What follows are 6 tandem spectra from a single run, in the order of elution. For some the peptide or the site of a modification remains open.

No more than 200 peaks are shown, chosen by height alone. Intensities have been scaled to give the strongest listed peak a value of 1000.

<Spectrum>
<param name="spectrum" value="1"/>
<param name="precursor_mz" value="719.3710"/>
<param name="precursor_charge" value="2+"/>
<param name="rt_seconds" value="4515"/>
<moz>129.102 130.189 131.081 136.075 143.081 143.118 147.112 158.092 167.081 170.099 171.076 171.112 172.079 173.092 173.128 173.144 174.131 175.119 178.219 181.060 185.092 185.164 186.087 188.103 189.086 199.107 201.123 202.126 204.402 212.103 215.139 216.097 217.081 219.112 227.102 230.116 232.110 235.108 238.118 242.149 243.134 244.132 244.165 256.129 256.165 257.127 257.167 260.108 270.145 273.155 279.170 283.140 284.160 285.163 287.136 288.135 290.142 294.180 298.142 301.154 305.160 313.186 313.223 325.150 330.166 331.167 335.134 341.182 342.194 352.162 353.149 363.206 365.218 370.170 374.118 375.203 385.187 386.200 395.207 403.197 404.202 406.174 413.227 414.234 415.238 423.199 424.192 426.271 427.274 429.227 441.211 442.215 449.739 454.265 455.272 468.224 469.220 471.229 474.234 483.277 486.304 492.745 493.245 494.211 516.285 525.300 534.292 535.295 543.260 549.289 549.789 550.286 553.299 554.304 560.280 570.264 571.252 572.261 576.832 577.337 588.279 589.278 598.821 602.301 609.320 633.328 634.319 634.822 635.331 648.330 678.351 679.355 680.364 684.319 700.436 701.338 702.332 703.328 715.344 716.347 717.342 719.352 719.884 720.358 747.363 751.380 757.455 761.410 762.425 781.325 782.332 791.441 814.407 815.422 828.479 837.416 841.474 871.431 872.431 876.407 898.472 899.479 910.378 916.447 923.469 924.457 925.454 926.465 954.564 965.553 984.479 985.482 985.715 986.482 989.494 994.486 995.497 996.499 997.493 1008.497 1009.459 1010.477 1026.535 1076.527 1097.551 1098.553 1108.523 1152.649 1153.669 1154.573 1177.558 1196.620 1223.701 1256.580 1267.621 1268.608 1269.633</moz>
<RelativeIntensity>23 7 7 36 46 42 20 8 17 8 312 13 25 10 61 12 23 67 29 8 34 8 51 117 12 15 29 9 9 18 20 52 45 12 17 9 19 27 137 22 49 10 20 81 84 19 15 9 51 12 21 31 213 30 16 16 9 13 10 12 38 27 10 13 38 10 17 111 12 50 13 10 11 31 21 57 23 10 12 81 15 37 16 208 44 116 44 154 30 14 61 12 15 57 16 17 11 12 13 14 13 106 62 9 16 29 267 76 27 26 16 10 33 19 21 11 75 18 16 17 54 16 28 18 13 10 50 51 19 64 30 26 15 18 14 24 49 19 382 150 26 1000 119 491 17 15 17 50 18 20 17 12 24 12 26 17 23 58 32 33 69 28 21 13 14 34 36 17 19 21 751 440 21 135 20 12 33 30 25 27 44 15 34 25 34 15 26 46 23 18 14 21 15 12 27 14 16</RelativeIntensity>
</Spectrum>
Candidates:
1. GLP(ox)GLP(ox)GVPGM(ox)P(ox)GPK (50%)
2. GLP(ox)GLP(ox)GVP(ox)GMP(ox)GPK (15%)
3. GLP(ox)GLP(ox)GVPGM(ox)PGP(ox)K (5%)
4. another sequence or form (30%)
Observed mass: 1436.727 Da
Fragment matches, taking the likeliest candidate:
m/z 129.102: y1-H2O
m/z 143.118: a2
m/z 147.112: y1
m/z 171.112: b2
m/z 244.165: y2
m/z 256.165: a3
m/z 257.167: a3 iso1
m/z 270.145: int P(ox)GV
m/z 284.160: b3
m/z 285.163: b3 iso1
m/z 313.186: a4
m/z 341.182: b4
m/z 414.234: y4
m/z 415.238: y4 iso1
m/z 426.271: a5
m/z 427.274: a5 iso1
m/z 454.265: b5
m/z 455.272: b5 iso1
m/z 492.745: y10++
m/z 493.245: y10++ iso1
m/z 549.289: y11++
m/z 549.789: y11++ iso1
m/z 550.286: y11++ iso2
m/z 553.299: int P(ox)GLP(ox)GV
m/z 554.304: int P(ox)GLP(ox)GV iso1
m/z 571.252: int P(ox)GVPGM(ox)
m/z 572.261: int P(ox)GVPGM(ox) iso1
m/z 634.319: y13++
m/z 634.822: y13++ iso1
m/z 715.344: y7
m/z 716.347: y7 iso1
m/z 814.407: y8
m/z 871.431: y9
m/z 872.431: y9 iso1
m/z 984.479: y10
m/z 985.482: y10 iso1
m/z 986.482: y10 iso2
m/z 1154.573: y12
m/z 1267.621: y13

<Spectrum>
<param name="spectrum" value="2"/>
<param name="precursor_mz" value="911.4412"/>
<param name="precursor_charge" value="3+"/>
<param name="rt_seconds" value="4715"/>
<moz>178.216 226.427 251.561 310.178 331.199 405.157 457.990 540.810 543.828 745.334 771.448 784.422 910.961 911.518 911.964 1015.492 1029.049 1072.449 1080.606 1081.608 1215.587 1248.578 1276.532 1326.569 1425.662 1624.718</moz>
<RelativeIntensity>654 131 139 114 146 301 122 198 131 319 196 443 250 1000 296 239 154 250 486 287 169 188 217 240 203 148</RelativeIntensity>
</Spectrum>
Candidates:
1. C(cam)PFPSRPDN(deam)GFVNYPAKPTLYYK (40%)
2. another sequence or form (60%)
Observed mass: 2731.302 Da
Fragment matches:
m/z 310.178: y2
m/z 405.157: b3
m/z 540.810: y9++
m/z 745.334: b6
m/z 784.422: y6
m/z 1072.449: b9
m/z 1080.606: y9
m/z 1081.608: y9 iso1
m/z 1276.532: b11

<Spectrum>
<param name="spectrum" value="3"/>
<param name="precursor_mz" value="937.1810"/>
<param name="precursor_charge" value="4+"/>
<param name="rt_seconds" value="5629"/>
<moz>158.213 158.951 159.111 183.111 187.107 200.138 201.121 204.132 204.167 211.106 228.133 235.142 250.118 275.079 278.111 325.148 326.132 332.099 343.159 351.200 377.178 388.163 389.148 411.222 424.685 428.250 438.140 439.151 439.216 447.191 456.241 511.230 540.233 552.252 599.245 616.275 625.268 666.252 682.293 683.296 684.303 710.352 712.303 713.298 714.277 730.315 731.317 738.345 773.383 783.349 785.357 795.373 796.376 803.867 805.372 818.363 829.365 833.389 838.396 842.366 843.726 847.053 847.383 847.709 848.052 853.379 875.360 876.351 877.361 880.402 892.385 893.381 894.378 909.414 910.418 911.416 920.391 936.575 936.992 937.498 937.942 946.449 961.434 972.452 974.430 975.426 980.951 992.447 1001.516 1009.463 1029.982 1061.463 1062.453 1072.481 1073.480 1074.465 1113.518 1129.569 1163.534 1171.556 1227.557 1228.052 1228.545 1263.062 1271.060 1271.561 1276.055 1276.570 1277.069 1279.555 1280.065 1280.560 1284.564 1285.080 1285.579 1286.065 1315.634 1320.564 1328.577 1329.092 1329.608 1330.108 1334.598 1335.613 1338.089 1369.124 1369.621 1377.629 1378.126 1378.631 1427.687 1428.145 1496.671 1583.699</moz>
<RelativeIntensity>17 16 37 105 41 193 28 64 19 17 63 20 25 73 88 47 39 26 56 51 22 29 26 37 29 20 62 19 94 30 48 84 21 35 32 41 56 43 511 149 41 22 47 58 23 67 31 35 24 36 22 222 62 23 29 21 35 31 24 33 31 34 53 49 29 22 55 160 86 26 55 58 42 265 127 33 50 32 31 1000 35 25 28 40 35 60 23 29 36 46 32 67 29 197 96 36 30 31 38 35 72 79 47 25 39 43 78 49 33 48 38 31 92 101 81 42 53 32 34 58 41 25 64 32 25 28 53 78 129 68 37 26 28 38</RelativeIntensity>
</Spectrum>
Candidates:
1. QVDLC(cam)NYVSVNGAT(-h2o)AHPHIENDGTVYNIGNC(cam)FGK (45%)
2. QVDLC(cam)NYVSVNGATAHPHIEND(-h2o)GTVYNIGNC(cam)FGK (20%)
3. QVDLC(cam)NYVSVNGATAHPHIENDGT(-h2o)VYNIGNC(cam)FGK (15%)
4. QVDLC(cam)NYVSVNGATAHPHIE(-h2o)NDGTVYNIGNC(cam)FGK (5%)
5. another sequence or form (15%)
Observed mass: 3744.695 Da
Fragment matches, taking the likeliest candidate:
m/z 183.111: int TV-H2O
m/z 187.107: y2-NH3
m/z 200.138: a2
m/z 201.121: int TV
m/z 204.132: y2
m/z 211.106: b2-NH3
m/z 228.133: b2
m/z 250.118: int NY-CO
m/z 275.079: int C(cam)N
m/z 278.111: int NY
m/z 325.148: b3-H2O
m/z 326.132: b3-NH3
m/z 332.099: int GNC(cam)
m/z 343.159: b3
m/z 351.200: y3
m/z 377.178: int NYV
m/z 388.163: int LC(cam)N
m/z 389.148: int DLC(cam)
m/z 428.250: a4
m/z 438.140: int C(cam)NY
m/z 439.216: b4-NH3
m/z 456.241: b4
m/z 511.230: y4
m/z 599.245: b5-NH3
m/z 616.275: b5
m/z 625.268: y5
m/z 682.293: y6
m/z 683.296: y6 iso1
m/z 684.303: y6 iso2
m/z 712.303: b6-H2O
m/z 713.298: b6-NH3
m/z 730.315: b6
m/z 731.317: b6 iso1
m/z 795.373: y7
m/z 796.376: y7 iso1
m/z 875.360: b7-H2O
m/z 876.351: b7-NH3
m/z 877.361: b7-NH3 iso1
m/z 892.385: y8-NH3
m/z 893.381: b7
m/z 894.378: b7 iso1
m/z 909.414: y8
m/z 910.418: y8 iso1
m/z 911.416: y8 iso2
m/z 974.430: b8-H2O
m/z 975.426: b8-NH3
m/z 992.447: b8
m/z 1009.463: y18-NH3++
m/z 1029.982: b19++
m/z 1061.463: b9-H2O
m/z 1062.453: b9-NH3
m/z 1072.481: y9
m/z 1073.480: y9 iso1
m/z 1113.518: y20-NH3++
m/z 1163.534: y21++
m/z 1171.556: y10
m/z 1227.557: y23++
m/z 1228.052: y23++ iso1
m/z 1228.545: y23++ iso2
m/z 1276.055: y24-NH3++
m/z 1279.555: b24-NH3++
m/z 1280.065: b24-NH3++ iso1
m/z 1280.560: b24-NH3++ iso2
m/z 1284.564: y24++
m/z 1369.124: y26-NH3++
m/z 1369.621: y26-NH3++ iso1
m/z 1377.629: y26++
m/z 1378.126: y26++ iso1
m/z 1378.631: y26++ iso2

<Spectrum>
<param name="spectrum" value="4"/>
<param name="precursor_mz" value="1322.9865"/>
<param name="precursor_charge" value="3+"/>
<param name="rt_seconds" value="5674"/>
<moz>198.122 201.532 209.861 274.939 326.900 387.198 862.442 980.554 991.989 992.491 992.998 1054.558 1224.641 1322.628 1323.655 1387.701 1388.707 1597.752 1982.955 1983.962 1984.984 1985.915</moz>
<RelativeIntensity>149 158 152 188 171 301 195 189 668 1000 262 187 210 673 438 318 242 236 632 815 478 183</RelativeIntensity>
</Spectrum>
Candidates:
1. GVPVPTAKWTTDGSEIKTDEHYTVETDNFSSVLTIK as its M+1 isotope (50%)
2. GVPVPTAKWTTDGSEIKTDEHYTVETDN(deam)FSSVLTIK (10%)
3. another sequence or form (40%)
Observed mass: 3965.938 Da (M+1 peak)
Fragment matches, taking the likeliest candidate:
m/z 991.989: y17++
m/z 992.491: b19++
m/z 992.998: b19++ iso1
m/z 1224.641: y11
m/z 1982.955: y17
m/z 1983.962: y17 iso1

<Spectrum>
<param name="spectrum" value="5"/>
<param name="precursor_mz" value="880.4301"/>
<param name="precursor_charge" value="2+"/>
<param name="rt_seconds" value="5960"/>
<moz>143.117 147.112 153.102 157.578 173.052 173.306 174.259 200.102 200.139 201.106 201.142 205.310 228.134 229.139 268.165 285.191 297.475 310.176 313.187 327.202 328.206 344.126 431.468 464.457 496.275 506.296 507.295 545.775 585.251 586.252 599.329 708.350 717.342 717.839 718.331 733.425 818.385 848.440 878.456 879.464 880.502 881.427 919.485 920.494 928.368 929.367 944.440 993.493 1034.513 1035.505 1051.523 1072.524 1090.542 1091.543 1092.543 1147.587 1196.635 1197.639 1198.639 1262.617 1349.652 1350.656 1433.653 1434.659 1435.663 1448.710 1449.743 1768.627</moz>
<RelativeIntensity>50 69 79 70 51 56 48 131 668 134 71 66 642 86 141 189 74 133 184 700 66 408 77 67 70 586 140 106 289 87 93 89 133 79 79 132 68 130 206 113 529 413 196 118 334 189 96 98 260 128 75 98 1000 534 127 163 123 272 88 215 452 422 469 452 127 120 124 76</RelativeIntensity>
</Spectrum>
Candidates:
1. NLVPMDPN(deam)GLSDPYVK (99%)
Error: -2.4 ppm; Observed mass: 1758.846 Da
Fragment matches:
m/z 147.112: y1
m/z 200.139: a2
m/z 201.142: a2 iso1
m/z 228.134: b2
m/z 229.139: b2 iso1
m/z 310.176: b3-NH3
m/z 327.202: b3
m/z 328.206: b3 iso1
m/z 344.126: int PMD
m/z 506.296: y4
m/z 507.295: y4 iso1
m/z 545.775: y10++
m/z 585.251: int PN(deam)GLSD
m/z 586.252: int PN(deam)GLSD iso1
m/z 708.350: y6
m/z 717.342: y13++
m/z 717.839: y13++ iso1
m/z 878.456: y8
m/z 879.464: y8 iso1
m/z 993.493: y9
m/z 1034.513: b10-H2O
m/z 1072.524: y10-H2O
m/z 1090.542: y10
m/z 1091.543: y10 iso1
m/z 1092.543: y10 iso2
m/z 1433.653: y13
m/z 1434.659: y13 iso1
m/z 1435.663: y13 iso2

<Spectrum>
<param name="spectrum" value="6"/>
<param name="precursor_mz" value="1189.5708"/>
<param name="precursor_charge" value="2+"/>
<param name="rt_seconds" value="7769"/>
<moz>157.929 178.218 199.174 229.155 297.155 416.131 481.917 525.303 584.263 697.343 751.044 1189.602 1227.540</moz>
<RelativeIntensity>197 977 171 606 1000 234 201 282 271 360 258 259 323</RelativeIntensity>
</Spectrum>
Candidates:
1. IPEDEIWQSEPESVDVPAQPI (90%)
Error: -2.3 ppm; Observed mass: 2377.127 Da
Fragment matches:
m/z 229.155: y2
m/z 297.155: int PAQ
m/z 525.303: y5
m/z 584.263: b5
m/z 697.343: b6
m/z 1227.540: b10

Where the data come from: Origin (species): Homo sapiens. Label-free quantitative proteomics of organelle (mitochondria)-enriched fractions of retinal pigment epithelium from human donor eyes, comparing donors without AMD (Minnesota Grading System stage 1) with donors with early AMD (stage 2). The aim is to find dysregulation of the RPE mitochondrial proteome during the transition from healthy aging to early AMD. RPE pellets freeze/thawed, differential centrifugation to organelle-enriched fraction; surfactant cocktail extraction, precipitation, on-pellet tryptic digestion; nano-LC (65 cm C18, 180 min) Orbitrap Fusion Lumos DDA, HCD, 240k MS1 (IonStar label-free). The sample: material: retinal pigment epithelium, organelle-enriched fraction; clinical group: no AMD (Minnesota Grading System stage 1). Enzyme: trypsin. The instrument used was Orbitrap Fusion Lumos.